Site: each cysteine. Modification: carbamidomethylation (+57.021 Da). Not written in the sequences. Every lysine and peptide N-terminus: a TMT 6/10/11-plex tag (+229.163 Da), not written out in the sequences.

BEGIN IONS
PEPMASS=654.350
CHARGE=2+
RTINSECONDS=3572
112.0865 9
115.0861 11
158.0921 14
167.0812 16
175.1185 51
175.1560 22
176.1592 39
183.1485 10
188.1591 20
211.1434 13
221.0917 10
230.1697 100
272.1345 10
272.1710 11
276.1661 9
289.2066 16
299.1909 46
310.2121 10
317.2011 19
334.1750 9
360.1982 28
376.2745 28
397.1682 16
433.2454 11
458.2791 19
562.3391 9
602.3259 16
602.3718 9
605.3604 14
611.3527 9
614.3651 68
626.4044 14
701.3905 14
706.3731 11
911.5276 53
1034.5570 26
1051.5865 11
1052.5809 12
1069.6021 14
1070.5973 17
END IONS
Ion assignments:
ion	m/z
y1 +R	175.1185
y3 +AN	360.1982
y5 +LE	602.3259
y6 +V	701.3905
y8 +PL	911.5276
b1 +S[Phospho]	397.1682
b4 +PLV	706.3731
y1-NH3	158.0921
y2-NH3	272.1345
p-H3PO4²⁺	605.3604
int. PLV	310.2121
Imm-R-NH3	112.0865
cleaved tag	230.1697
Ranking:
1) S[Phospho]PLVLEANR (99%)
Formula: C51[13C]4H96N14[15N]O19P | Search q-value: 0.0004 | From protein: Ubiquitin carboxyl-terminal hydrolase BAP1 (BAP1, Q92560) | Species: Homo sapiens | Measured neutral mass: 1306.685 Da

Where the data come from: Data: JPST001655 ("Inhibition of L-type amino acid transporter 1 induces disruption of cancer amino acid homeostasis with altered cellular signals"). The sample material stems from Homo sapiens. Sample details: material: biliary tract cancer cells; strain: KKU-055; time: 30 min; extract: Fe(III)-IMAC phosphopeptide enrichment. Protein digestion was performed with trypsin. Spectrometer: Q Exactive.